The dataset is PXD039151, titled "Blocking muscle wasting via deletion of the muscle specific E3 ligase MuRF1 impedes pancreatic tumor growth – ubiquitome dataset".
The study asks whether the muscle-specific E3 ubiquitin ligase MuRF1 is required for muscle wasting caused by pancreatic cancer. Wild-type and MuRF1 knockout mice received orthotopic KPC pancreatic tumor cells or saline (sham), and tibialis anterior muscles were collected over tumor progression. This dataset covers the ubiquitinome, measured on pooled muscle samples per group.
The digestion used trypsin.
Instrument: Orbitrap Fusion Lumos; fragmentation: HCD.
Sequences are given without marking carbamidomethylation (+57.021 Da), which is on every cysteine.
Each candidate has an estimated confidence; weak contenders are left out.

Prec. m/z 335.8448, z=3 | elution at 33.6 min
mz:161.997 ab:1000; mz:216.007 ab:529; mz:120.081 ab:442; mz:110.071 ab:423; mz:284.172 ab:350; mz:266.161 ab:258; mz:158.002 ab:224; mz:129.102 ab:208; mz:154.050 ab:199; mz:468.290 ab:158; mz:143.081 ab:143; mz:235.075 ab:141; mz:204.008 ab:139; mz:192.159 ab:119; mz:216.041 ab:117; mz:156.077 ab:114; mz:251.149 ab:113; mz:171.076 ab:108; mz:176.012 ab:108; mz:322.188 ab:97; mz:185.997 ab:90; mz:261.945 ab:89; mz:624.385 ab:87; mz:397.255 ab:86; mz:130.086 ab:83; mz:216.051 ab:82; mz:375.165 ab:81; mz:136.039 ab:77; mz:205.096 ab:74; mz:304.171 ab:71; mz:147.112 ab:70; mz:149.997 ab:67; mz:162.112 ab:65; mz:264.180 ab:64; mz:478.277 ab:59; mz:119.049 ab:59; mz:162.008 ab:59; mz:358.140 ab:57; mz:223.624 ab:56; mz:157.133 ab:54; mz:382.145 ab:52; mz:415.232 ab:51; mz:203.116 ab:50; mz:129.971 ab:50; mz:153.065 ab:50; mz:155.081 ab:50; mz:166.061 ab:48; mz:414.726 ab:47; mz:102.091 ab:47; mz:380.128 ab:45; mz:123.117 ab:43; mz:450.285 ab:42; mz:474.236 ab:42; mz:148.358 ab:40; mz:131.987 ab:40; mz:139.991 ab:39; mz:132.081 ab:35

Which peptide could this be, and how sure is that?
- SM[+15.9949]FGVAIHK, very strong, 99%

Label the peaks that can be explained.
y1 at 147.11, y2 at 284.17, y3 at 397.26, y4 at 468.29, y6 at 624.39, b2 at 235.08, b3 at 382.15, y1-H2O at 129.10, y1-NH3 at 130.09, y2-H2O at 266.16, y4-H2O at 450.29, b2-CH4SO at 171.08, b4-CH4SO at 375.17, b5-CH4SO at 474.24, int. AIH at 322.19, immonium H at 110.07, immonium F at 120.08

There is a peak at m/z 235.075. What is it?
It is b2 at m/z 235.075: the first 2 residues (SM), charge 1+.

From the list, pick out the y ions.
y1, y2, y3, y4 and y6.

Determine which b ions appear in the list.
b2 and b3.